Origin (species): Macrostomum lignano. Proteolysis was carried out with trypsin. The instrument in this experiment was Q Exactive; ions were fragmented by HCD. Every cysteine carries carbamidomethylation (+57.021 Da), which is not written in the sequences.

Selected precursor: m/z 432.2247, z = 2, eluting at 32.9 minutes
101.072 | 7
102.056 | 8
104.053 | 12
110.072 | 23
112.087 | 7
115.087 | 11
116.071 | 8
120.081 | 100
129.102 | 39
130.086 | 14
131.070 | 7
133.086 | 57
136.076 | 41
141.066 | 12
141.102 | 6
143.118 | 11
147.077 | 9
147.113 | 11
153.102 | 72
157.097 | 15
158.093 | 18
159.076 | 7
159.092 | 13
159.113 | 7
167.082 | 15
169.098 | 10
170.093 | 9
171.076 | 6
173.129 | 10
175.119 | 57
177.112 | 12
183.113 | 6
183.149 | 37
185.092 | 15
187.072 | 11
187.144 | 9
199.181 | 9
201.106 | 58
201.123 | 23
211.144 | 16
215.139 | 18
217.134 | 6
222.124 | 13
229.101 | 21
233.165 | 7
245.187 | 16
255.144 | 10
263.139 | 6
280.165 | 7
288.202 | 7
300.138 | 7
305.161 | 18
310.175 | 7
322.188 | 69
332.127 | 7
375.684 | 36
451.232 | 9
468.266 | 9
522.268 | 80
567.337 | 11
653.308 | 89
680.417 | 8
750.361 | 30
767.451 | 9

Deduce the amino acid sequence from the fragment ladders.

Precursor m/z = 432.2247, charge = 2+, neutral mass = 862.435 Da.

Here is the y series, read from the C-terminus and starting from water plus a proton (19.018):
y1 175.119: +156.101 = R
y2 322.188: +147.069 = F
y3 451.232: +129.044 = E
y4 522.268: +71.036 = A
y5 653.308: +131.040 = M
y6 750.361: +97.053 = P
The whole peptide (MH+) lies 113.08 above the last y ion, matching L/I

So the match is LPMAEFR, and its mass works out to 862.437 Da. The mass differences alone cannot distinguish L from I.

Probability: 0.99
Fragment ions:
* 120.081 = immonium F
* 653.308 = y5
* 522.268 = y4
* 322.188 = y2
* 201.106 = int. PM-CO
* 175.119 = y1
* 183.149 = a2
* 375.684 = y6^2
* 750.361 = y6
* 229.101 = int. PM
* 305.161 = y2-NH3
* 158.093 = y1-NH3
* 211.144 = b2
* 104.053 = immonium M
* 451.232 = y3
* 102.056 = immonium E
* 300.138 = int. PMA
* 112.087 = immonium R-NH3
* 332.127 = int. MAE